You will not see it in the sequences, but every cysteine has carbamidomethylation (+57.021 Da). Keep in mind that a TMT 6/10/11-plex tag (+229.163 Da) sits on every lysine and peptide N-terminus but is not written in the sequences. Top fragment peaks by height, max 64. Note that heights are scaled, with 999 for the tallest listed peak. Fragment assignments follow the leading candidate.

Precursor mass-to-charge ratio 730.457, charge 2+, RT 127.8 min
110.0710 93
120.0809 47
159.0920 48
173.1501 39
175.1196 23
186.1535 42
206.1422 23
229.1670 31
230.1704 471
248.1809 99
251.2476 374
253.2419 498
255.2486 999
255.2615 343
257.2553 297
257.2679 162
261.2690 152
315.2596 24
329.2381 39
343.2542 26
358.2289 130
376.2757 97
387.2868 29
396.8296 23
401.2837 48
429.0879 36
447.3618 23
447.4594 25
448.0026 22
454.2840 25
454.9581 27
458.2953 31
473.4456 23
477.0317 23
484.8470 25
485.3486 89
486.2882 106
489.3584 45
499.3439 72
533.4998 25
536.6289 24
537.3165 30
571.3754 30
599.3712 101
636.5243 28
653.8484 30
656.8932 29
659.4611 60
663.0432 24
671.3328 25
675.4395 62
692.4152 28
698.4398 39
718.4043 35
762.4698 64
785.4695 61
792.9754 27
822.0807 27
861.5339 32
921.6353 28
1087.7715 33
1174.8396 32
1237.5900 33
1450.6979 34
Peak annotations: {"y1 +K": 376.2757, "y2 +I": 489.3584, "y3 +W": 675.4395, "y4 +S": 762.4698, "y5 +V": 861.5339, "b1 +Q": 358.2289, "b2 +Q": 486.2882, "b3 +L": 599.3712, "b4 +V": 698.4398, "b5 +S": 785.4695, "a2": 458.2953, "a3": 571.3754, "immonium W": 159.0920, "intact tag": 230.1704}
Candidates:
* QQLVSWIK, highly likely, 90%
Modifications: only the fixed ones | Chemical formula: C63[13C]8H116N14[15N]2O16 | Calculated mass: 1458.8964 Da | Share of listed intensity explained: 23% | Bond coverage: 7 of 7 | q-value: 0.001 | Protein: Proteasome assembly chaperone 2 (A0A3Q2CGA1) | Protein's organism: Cyprinodon variegatus | Measured neutral mass: 1458.899 Da | Order taken from the database: none

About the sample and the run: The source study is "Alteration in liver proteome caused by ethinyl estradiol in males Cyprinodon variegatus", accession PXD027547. The sample originates from Cyprinodon variegatus. Sample conditions: run type: fraction series; material: liver; sex: male; TMT mix: 5 ethinyl estradiol 100 ng/L pools and 5 solvent control (DMSO) pools; time: 7 days exposure. Digestion: trypsin. Mass spectrometer: LTQ Orbitrap Elite.